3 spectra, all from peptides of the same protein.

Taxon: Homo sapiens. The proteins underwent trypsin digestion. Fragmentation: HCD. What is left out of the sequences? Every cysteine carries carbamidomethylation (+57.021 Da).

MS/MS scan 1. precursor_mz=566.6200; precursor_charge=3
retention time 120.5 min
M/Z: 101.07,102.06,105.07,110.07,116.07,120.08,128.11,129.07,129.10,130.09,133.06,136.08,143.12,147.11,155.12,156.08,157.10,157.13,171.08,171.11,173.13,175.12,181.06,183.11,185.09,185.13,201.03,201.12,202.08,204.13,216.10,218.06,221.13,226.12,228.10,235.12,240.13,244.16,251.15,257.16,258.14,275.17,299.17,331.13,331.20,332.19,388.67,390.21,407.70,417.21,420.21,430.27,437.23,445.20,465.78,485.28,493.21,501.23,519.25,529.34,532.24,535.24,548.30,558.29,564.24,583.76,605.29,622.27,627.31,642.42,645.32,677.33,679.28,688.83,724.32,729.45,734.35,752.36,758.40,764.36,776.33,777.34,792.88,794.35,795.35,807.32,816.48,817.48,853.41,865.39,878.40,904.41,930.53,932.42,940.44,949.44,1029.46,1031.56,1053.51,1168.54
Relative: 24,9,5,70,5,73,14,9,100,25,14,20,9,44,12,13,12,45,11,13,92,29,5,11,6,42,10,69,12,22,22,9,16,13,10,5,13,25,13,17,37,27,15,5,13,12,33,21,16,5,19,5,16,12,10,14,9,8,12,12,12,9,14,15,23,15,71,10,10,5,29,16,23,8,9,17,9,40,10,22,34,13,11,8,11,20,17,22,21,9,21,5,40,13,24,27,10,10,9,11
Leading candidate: LSSNKDISTFSQDQK
Chance of being right: 90%
Annotation: 101.07 (imm. Q), 120.08 (imm. F), 129.10 (y1-H2O), 130.09 (y1-NH3), 147.11 (y1), 173.13 (a2), 183.11 (b2-H2O), 201.12 (b2), 257.16 (y2-H2O), 258.14 (y2-NH3), 275.17 (y2), 331.13 (internal SQD), 417.21 (internal SSNK), 445.20 (internal SNKD), 501.23 (y4-NH3), 605.29 (y5), 627.31 (b6-H2O), 645.32 (b6), 734.35 (y6-H2O), 752.36 (y6), 758.40 (b7), 792.88 (y14++), 853.41 (y7), 940.44 (y8), 1053.51 (y9), 1168.54 (y10)
Further peaks fit a co-eluting peptide: GCTPLHYAATSDTDGK/3 at m/z 565.25, with 204.13 (y2), 218.06 (b2), 420.21 (y4), 535.24 (y5), 622.27 (y6), 794.35 (y8), 865.39 (y9)

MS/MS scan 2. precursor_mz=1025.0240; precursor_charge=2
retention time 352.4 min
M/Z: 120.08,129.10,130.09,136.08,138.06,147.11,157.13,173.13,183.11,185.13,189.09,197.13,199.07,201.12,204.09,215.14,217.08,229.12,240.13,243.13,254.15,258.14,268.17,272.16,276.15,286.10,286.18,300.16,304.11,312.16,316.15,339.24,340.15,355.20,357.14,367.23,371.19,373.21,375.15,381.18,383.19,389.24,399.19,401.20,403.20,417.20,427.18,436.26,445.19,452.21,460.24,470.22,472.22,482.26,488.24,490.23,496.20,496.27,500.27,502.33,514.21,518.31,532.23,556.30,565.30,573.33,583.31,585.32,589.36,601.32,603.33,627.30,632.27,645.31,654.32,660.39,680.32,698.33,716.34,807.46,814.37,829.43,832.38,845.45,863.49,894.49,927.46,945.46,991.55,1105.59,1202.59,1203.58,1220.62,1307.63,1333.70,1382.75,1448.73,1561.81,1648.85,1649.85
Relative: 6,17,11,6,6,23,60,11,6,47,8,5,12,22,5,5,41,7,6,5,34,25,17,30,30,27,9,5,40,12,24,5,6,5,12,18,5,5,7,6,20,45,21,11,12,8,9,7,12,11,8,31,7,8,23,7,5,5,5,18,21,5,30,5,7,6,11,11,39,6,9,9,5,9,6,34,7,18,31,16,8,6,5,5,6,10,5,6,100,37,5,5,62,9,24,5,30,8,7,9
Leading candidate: AISESLDIDNPSFASIIEK
Chance of being right: 99%
Annotation: 120.08 (imm. F), 129.10 (y1-H2O), 130.09 (y1-NH3), 147.11 (y1), 157.13 (a2), 173.13 (internal IS-CO), 183.11 (internal IS-H2O), 185.13 (b2), 189.09 (internal SE-CO), 199.07 (internal SE-H2O), 201.12 (internal IS), 215.14 (internal IE-CO), 217.08 (internal SE), 229.12 (internal LD), 243.13 (internal IE), 254.15 (b3-H2O), 258.14 (y2-H2O), 272.16 (b3), 276.15 (y2), 286.10 (internal SES-H2O), 304.11 (internal SES), 316.15 (internal SLD), 373.21 (a4), 383.19 (b4-H2O), 389.24 (y3), 401.20 (b4), 403.20 (internal PSFA), 417.20 (internal ISES), 445.19 (internal ESLD), 460.24 (a5), 470.22 (b5-H2O), 488.24 (b5), 490.23 (internal PSFAS), 502.33 (y4), 573.33 (a6), 583.31 (b6-H2O), 589.36 (y5), 601.32 (b6), 660.39 (y6), 698.33 (b7-H2O), 716.34 (b7), 807.46 (y7), 829.43 (b8), 894.49 (y8), 991.55 (y9), 1105.59 (y10), 1203.58 (y11-NH3), 1220.62 (y11), 1333.70 (y12), 1448.73 (y13), 1561.81 (y14), 1648.85 (y15), 1649.85 (y15 M+1)

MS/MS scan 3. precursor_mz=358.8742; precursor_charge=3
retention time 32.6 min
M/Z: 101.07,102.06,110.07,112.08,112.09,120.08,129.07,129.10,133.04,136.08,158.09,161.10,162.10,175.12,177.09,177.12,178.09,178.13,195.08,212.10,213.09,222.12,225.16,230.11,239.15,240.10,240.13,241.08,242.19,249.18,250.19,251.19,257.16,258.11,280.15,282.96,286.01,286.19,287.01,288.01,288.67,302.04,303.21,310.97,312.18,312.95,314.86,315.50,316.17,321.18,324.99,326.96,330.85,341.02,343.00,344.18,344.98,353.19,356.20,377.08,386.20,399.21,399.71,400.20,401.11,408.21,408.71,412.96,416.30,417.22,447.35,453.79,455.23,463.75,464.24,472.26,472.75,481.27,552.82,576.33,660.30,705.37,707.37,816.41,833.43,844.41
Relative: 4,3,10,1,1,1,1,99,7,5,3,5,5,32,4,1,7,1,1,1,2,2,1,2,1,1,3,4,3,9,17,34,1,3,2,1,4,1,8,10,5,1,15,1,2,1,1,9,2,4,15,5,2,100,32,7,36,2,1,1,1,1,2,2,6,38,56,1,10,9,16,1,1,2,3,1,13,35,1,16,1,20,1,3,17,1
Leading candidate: LKQECLKR
Chance of being right: 99%
Annotation: 101.07 (imm. Q), 102.06 (imm. E), 112.09 (imm. R-NH3), 133.04 (imm. C(cam)), 158.09 (y1-NH3), 175.12 (y1), 225.16 (b2-NH3), 242.19 (b2), 280.15 (y4-NH3++), 286.19 (y2-NH3), 288.67 (y4++), 303.21 (y2), 321.18 (y7+++), 344.18 (y5-H2O++), 353.19 (y5++), 386.20 (internal KQE), 408.21 (y6-H2O++), 408.71 (y6-NH3++), 416.30 (y3), 417.22 (y6++), 472.26 (y7-H2O++), 472.75 (y7-NH3++), 481.27 (y7++), 576.33 (y4), 705.37 (y5), 816.41 (y6-NH3), 833.43 (y6)

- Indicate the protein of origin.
  Fibrous sheath-interacting protein 2 (FSIP2, Q5CZC0).